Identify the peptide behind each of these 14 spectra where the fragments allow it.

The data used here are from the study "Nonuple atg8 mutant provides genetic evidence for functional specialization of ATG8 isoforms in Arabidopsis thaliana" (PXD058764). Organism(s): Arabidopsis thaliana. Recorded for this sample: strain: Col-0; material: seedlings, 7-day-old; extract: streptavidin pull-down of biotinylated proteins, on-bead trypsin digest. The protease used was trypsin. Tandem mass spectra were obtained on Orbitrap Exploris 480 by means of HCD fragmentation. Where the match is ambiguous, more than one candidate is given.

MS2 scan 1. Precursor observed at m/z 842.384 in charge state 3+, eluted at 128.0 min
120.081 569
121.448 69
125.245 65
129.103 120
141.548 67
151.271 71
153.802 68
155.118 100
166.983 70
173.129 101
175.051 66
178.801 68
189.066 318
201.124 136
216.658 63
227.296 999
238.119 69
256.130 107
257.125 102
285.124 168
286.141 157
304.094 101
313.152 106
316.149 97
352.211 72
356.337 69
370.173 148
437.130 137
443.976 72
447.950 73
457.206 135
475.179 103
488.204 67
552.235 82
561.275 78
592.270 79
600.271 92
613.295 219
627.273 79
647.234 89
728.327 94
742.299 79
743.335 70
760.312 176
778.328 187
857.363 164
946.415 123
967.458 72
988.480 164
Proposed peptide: no reliable match
Measured neutral mass: 2524.130 Da

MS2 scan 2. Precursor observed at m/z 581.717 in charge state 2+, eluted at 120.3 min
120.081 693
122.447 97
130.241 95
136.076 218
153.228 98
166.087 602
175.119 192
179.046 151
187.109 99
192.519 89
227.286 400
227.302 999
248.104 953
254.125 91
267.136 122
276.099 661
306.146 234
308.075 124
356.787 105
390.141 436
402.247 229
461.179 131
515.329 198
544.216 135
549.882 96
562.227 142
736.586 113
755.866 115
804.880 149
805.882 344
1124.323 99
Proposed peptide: none found
Measured neutral mass: 1161.419 Da

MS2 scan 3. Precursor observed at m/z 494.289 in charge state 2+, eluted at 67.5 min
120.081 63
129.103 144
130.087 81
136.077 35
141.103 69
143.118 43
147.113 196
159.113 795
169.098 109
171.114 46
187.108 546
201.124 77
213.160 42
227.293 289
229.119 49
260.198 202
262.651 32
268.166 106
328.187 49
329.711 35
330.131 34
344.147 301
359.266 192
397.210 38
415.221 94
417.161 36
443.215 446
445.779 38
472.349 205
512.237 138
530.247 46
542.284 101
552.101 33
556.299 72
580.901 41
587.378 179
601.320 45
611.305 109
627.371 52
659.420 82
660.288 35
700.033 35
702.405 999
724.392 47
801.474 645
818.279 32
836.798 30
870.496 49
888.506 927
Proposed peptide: no peptide assigned
Measured neutral mass: 986.563 Da

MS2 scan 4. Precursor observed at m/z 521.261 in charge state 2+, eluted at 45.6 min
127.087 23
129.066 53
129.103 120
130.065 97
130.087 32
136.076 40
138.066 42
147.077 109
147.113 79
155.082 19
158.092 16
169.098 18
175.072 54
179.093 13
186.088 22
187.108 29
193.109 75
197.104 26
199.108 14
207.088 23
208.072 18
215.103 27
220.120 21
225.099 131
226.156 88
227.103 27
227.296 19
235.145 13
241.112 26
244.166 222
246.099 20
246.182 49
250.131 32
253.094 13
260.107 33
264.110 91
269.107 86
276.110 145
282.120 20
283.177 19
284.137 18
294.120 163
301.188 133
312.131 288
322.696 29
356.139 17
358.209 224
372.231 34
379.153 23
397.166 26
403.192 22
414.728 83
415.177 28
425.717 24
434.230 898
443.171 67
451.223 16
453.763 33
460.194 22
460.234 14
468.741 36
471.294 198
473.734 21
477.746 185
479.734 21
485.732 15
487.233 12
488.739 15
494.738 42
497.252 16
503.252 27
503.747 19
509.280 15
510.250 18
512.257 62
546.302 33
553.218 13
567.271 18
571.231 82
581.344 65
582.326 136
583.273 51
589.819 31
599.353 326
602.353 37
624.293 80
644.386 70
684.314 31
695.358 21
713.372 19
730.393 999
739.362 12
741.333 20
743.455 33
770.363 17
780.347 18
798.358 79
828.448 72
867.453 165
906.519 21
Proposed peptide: (+42.01)-EPQSSLNPK - 0.30
Measured neutral mass: 1040.507 Da
Matched peaks: {"147.113": "y1", "244.166": "y2", "358.209": "y3", "471.294": "y4", "397.166": "b3", "571.231": "b5", "684.314": "b6", "798.358": "b7", "129.103": "y1-H2O", "130.087": "y1-NH3", "226.156": "y2-H2O", "553.218": "b5-H2O", "780.347": "b7-H2O", "770.363": "a7", "512.257": "precursor-H2O++"}

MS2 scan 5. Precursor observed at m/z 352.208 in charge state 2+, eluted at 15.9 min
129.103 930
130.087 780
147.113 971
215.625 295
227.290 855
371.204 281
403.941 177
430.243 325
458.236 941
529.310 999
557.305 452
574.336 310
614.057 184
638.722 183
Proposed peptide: KANGSVK - 0.60
Measured neutral mass: 702.401 Da
Matched peaks: {"147.113": "y1", "371.204": "b4", "458.236": "b5", "557.305": "b6", "129.103": "y1-H2O", "130.087": "y1-NH3", "430.243": "a5", "529.310": "a6"}

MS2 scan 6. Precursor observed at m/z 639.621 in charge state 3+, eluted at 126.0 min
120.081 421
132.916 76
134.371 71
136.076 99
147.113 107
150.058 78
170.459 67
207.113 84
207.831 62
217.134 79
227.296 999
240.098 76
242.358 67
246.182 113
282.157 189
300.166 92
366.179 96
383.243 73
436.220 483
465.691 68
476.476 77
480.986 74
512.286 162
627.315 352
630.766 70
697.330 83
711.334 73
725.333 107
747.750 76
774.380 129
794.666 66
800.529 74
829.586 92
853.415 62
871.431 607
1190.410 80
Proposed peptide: unassigned
Measured neutral mass: 1915.841 Da

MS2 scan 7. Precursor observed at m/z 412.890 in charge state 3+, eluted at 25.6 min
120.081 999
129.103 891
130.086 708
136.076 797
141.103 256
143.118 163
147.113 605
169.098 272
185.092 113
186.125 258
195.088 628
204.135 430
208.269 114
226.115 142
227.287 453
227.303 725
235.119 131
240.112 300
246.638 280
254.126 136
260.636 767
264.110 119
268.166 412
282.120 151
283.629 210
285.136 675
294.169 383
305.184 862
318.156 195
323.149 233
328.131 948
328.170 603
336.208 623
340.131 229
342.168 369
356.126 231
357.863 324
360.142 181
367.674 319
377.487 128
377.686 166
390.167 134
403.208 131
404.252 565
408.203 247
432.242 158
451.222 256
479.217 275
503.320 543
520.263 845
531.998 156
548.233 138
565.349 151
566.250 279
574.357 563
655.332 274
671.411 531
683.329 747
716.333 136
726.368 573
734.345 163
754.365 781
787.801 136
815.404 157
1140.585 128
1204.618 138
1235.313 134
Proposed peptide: no reliable match
Measured neutral mass: 1235.648 Da

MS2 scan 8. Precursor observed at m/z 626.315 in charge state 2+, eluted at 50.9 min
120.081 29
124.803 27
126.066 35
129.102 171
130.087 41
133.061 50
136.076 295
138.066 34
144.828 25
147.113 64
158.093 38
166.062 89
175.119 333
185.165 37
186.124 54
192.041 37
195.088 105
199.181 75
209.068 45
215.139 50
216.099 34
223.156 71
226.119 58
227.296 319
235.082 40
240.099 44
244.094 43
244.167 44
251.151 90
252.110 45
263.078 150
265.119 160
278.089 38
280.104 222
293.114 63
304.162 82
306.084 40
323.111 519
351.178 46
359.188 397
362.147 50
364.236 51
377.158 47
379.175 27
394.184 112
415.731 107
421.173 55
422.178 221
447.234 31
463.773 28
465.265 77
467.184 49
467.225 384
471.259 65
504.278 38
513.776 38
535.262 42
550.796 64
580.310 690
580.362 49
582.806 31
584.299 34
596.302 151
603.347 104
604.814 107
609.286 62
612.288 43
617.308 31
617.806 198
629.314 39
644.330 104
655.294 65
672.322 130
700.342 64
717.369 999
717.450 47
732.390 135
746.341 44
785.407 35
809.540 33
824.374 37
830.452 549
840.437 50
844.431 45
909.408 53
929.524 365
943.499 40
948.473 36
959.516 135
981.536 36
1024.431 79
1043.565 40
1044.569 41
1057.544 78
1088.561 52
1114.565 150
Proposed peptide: YEQVEVETVR - 0.90
Mods: none
Calculated monoisotopic mass: 1250.6143 Da
Cleavages seen: 7 of 9
Measured neutral mass: 1250.615 Da
Matched peaks: {"175.119": "y1", "504.278": "y4", "603.347": "y5", "732.390": "y6", "959.516": "y8", "1088.561": "y9", "293.114": "b2", "421.173": "b3", "158.093": "y1-NH3", "471.259": "y8-H2O++", "265.119": "a2", "617.308": "precursor-H2O++", "617.806": "precursor-NH3++", "136.076": "Y immonium"}

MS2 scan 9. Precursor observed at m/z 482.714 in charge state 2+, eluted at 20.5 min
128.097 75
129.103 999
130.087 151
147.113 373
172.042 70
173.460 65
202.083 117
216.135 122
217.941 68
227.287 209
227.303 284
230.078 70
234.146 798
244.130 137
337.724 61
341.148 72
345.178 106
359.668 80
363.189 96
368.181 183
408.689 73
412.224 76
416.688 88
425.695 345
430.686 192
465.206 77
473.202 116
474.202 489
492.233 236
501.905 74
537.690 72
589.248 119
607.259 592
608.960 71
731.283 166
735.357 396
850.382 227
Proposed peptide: KDGEEGDSK - 0.65
Measured neutral mass: 963.413 Da
Matched peaks: {"147.113": "y1", "234.146": "y2", "244.130": "b2", "731.283": "b7", "129.103": "y1-H2O", "130.087": "y1-NH3", "216.135": "a2", "474.202": "precursor-NH3++"}

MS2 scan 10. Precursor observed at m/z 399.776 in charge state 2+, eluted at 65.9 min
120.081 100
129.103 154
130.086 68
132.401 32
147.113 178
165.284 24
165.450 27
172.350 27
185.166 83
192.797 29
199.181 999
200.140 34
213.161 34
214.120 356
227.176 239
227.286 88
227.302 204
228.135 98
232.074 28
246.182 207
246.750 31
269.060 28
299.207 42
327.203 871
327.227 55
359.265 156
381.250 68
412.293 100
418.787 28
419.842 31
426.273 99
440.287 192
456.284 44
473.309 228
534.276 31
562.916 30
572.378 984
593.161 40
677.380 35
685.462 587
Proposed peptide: LLVNLVK - 0.95
Mods: none
Calculated monoisotopic mass: 797.5375 Da
Cleavages seen: 6 of 6
Measured neutral mass: 797.537 Da
Matched peaks: {"147.113": "y1", "246.182": "y2", "359.265": "y3", "473.309": "y4", "572.378": "y5", "685.462": "y6", "227.176": "b2", "440.287": "b4", "129.103": "y1-H2O", "130.086": "y1-NH3", "456.284": "y4-NH3", "199.181": "a2", "412.293": "a4", "185.166": "int. LV-CO", "200.140": "int. NL-CO", "213.161": "int. LV", "214.120": "int. VN", "228.135": "int. NL", "327.203": "int. LVN", "426.273": "int. VNLV"}

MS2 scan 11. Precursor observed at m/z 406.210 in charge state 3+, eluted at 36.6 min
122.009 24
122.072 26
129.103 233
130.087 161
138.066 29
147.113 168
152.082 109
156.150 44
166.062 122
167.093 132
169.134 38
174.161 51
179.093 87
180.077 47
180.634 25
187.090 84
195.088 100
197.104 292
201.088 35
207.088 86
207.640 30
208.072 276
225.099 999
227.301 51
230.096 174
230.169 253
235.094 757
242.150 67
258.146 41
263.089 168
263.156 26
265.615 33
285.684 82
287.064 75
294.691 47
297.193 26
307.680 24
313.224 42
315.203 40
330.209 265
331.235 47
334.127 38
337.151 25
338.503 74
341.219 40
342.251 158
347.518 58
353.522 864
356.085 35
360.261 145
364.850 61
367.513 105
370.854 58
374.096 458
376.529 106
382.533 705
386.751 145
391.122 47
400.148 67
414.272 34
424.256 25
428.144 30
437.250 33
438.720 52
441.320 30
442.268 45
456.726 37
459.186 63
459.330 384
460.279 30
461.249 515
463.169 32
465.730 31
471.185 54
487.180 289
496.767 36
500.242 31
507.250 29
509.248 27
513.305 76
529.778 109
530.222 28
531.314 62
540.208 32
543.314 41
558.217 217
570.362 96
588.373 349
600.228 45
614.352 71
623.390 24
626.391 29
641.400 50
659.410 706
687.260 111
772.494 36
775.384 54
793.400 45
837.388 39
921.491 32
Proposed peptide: none found
Measured neutral mass: 1215.608 Da

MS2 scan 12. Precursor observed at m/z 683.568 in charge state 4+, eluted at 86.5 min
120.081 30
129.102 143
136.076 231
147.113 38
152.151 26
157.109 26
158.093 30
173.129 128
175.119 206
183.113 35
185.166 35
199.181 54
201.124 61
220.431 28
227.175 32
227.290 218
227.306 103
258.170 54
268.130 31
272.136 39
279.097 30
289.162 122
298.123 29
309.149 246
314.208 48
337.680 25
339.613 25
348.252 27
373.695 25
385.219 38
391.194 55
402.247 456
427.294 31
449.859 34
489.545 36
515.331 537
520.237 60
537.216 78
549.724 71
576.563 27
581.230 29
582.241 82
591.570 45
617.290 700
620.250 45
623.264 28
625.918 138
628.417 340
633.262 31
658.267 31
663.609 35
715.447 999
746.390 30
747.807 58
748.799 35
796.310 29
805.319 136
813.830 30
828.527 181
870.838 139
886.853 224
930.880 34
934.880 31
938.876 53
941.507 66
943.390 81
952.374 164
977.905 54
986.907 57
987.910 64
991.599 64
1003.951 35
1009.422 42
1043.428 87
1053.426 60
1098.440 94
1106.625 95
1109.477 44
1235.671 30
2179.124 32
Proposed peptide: unknown
Measured neutral mass: 2730.243 Da

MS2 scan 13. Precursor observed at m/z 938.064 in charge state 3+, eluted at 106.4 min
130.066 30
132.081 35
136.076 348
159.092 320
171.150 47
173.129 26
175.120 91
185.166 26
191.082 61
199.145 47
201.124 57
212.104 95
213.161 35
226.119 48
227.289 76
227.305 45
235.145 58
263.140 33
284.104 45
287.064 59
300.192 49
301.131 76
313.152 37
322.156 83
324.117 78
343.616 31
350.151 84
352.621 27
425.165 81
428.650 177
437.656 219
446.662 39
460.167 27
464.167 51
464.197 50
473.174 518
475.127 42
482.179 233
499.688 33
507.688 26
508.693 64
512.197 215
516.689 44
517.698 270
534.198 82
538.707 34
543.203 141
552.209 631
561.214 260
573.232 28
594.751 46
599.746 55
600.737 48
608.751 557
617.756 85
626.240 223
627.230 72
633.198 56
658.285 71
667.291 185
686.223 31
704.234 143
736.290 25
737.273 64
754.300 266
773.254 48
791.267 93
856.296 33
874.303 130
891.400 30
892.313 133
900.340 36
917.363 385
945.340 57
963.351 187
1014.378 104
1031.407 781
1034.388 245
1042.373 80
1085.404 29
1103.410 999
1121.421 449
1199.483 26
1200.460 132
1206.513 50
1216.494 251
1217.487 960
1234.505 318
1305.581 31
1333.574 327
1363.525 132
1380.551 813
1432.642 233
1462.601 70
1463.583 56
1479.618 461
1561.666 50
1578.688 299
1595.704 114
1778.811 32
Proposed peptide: unidentified
Measured neutral mass: 2811.170 Da

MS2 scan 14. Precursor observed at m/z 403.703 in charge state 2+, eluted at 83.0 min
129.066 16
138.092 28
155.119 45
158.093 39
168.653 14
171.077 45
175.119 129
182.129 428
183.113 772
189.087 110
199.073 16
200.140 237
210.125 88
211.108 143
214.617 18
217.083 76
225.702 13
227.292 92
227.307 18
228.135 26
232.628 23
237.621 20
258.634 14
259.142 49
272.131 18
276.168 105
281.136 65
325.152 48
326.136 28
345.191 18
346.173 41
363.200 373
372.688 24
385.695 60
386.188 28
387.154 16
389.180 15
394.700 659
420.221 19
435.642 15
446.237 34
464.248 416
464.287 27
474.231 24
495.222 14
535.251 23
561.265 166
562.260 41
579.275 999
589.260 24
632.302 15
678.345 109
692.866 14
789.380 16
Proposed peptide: VNETSTR - 0.45
Measured neutral mass: 805.391 Da
Matched peaks: {"175.119": "y1", "276.168": "y2", "363.200": "y3", "464.248": "y4", "232.628": "y4++", "158.093": "y1-NH3", "259.142": "y2-NH3", "345.191": "y3-H2O", "346.173": "y3-NH3", "446.237": "y4-H2O", "325.152": "b3-H2O", "326.136": "b3-NH3", "394.700": "precursor-H2O++"}